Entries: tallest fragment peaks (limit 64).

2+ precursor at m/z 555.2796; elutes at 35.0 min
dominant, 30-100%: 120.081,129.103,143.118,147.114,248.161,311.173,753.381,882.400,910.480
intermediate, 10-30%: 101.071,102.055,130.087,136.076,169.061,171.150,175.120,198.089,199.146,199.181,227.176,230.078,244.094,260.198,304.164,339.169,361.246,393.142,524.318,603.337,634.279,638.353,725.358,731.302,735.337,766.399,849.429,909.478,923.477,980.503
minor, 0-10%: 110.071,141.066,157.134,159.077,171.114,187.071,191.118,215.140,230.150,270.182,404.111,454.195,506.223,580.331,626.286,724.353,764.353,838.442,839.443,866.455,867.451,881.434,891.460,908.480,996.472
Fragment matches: y1 (147.114), y2 (248.161), y3 (361.246), y5 (638.353), y6 (753.381), y8 (923.477), y9 (980.503), b2 (187.071), b3 (244.094), y1-H2O (129.103), y1-NH3 (130.087), y2-H2O (230.150), b2-H2O (169.061), b4-H2O (339.169), b5-H2O (454.195), b7-H2O (731.302), a1 (102.055), a2 (159.077), DNY internal (393.142), IDNY internal (506.223), immonium Y (136.076)
Call: EGGIDNYLTK
How sure: 0.99
Modifications: none | Molecular formula: C48H76N12O18 | Share of listed intensity explained: 41% | Bond coverage: 8 of 9 | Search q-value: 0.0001 | From protein: Large ribosomal subunit protein bL28m (MRPL24, P36525) | Position in protein: 129-138 | Protein's organism: Saccharomyces cerevisiae | Observed mass: 1108.545 Da

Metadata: Sample: Saccharomyces cerevisiae. Sample conditions: material: mitochondria; genotype: fmp40 deletion; method: Orbitrap Exploris 480, DDA positive mode. The sample was digested using trypsin. Dissociation method: HCD.